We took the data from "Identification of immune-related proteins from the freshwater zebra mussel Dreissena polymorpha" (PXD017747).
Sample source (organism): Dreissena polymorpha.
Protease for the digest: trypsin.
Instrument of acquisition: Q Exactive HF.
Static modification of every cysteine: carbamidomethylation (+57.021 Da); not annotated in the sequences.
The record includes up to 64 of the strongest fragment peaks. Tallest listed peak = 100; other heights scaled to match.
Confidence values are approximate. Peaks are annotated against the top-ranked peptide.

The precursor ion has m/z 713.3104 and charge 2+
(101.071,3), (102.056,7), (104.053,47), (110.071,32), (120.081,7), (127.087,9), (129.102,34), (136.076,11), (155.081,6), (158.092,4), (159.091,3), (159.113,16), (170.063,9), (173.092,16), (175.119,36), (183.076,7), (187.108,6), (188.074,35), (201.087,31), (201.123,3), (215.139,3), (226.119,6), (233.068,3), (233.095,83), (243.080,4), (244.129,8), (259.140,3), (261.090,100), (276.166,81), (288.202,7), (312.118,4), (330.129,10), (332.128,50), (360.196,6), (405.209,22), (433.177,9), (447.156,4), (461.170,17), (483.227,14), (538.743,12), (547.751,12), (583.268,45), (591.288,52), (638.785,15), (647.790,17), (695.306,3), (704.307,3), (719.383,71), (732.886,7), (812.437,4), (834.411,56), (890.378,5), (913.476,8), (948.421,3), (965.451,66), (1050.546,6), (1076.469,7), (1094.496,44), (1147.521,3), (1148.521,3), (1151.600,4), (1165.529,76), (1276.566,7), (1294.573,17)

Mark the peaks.
E immonium	102.056
M immonium	104.053
y1-NH3	158.092
W immonium	159.091
internal EA-CO	173.092
y1	175.119
internal EA-H2O	183.076
internal EA	201.087
a2	233.095
b2-H2O	243.080
internal DK	244.129
y2-NH3	259.140
b2	261.090
y2	276.166
internal EAE-H2O	312.118
internal EAE	330.129
b3	332.128
y5++	360.196
y3	405.209
a4	433.177
internal AEMD	447.156
b4	461.170
y7++	483.227
y8-H2O++	538.743
y8++	547.751
y9++	583.268
y4	591.288
y10-H2O++	638.785
y10++	647.790
precursor-H2O++	704.307
y5	719.383
y6	834.411
y7-NH3	948.421
y7	965.451
y8	1094.496
y9-H2O	1147.521
y9-H2O iso1	1148.521
y9	1165.529
y10-H2O	1276.566
y10	1294.573

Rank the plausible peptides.
MEAEMDKWETR [0.99]

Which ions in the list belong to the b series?
b2, b3 and b4.

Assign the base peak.
That's b2 at m/z 261.090, in other words the first 2 residues (ME), charge 1+.

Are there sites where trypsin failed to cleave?
Total missed: 1 (after K7).

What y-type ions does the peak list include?
y1, y2, y3, y4, y5, y6, y7, y8, y9 and y10.